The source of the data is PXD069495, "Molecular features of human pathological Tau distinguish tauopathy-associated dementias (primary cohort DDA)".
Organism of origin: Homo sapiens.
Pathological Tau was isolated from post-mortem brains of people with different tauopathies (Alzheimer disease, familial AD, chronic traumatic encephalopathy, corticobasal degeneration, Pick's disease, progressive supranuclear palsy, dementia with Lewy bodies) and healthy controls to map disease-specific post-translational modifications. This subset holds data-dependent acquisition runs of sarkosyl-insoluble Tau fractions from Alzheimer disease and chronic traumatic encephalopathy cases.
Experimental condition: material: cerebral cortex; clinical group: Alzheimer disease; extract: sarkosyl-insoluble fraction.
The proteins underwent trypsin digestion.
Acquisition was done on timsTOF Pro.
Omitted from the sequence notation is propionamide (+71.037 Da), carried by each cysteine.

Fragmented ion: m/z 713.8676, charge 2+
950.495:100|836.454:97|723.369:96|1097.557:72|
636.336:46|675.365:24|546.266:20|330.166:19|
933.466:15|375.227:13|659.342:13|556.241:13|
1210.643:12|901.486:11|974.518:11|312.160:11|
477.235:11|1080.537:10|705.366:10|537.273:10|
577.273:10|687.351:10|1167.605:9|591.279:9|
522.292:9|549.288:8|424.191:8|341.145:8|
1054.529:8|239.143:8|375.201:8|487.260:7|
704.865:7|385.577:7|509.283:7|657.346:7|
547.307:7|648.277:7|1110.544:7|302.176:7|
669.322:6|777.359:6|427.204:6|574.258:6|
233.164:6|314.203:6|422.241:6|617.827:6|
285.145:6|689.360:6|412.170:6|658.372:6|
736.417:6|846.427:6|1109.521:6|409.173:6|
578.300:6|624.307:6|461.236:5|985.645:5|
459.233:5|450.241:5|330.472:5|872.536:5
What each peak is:
* 375.227 = y3
* 522.292 = y4
* 636.336 = y5
* 723.369 = y6
* 836.454 = y7
* 950.495 = y8
* 1097.557 = y9
* 549.288 = y9^2+
* 1210.643 = y10
* 330.166 = b3
* 477.235 = b4
* 591.279 = b5
* 933.466 = y8-NH3
* 1080.537 = y9-NH3
* 312.160 = b3-H2O
* 704.865 = precursor-H2O^2+
* 375.201 = int. LFN
* 705.366 = precursor-H2O^2+ 13C
Putative peptide: N[Deamidated]TLFNLSNFLDK
Reliability: 98%
Molecular formula: C65H99N15O21
Precursor error: +4.7 ppm
Cleavages seen: 8 of 11
Observed mass: 1425.721 Da